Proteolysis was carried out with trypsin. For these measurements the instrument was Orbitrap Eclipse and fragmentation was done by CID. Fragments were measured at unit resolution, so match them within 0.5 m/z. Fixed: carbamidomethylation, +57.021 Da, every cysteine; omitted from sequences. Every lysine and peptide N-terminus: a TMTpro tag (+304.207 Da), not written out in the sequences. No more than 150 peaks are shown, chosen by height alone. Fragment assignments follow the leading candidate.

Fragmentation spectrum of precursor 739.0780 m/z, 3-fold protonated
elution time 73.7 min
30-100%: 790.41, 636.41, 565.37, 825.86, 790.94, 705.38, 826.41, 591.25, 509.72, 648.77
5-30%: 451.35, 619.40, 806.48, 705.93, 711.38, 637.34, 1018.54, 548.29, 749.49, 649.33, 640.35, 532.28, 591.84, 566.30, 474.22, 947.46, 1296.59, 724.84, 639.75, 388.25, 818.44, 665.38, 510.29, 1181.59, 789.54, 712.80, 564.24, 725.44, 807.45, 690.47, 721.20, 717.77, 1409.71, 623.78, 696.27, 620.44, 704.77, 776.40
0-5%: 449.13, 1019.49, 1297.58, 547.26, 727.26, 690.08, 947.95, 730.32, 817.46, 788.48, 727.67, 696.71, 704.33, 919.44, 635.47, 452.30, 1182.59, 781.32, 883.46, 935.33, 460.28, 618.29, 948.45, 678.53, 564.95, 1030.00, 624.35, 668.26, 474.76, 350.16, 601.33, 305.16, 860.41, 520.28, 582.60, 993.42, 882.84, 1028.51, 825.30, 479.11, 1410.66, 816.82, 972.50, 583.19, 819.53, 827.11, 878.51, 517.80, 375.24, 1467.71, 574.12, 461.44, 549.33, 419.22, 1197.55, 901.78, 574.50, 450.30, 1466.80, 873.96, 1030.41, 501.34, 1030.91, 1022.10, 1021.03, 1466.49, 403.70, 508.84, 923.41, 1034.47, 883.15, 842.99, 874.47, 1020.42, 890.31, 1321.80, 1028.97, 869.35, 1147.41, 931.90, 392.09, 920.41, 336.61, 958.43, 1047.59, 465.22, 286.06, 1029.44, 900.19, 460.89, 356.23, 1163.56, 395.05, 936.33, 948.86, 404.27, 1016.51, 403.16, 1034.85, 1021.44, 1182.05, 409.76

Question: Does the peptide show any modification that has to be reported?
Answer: No modifications to list.

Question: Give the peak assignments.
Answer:
451.35	y1
452.30	y1+i
460.28	y6^2
474.22	b6^2
509.72	b7^2
517.80	y7^2
532.28	b2
548.29	y2-NH3
549.33	y2-NH3+i
565.37	y2
566.30	y2+i
591.25	b8^2 or a3
601.33	b3-H2O
619.40	b3
620.44	b3+i
636.41	y3
637.34	y3+i
639.75	b9-H2O^2
648.77	b9^2
705.38	b10^2
724.84	b11-H2O^2
749.49	y4
788.48	y5-H2O
790.41	b12^2
806.48	y5
807.45	y5+i
818.44	b5
819.53	b5+i
825.86	b13^2
947.46	b6
1018.54	b7
1019.49	b7+i
1181.59	b8
1296.59	b9
1297.58	b9+i
1409.71	b10
1410.66	b10+i

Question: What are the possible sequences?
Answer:
  NISAQEAYDLGIANK (high, 99%)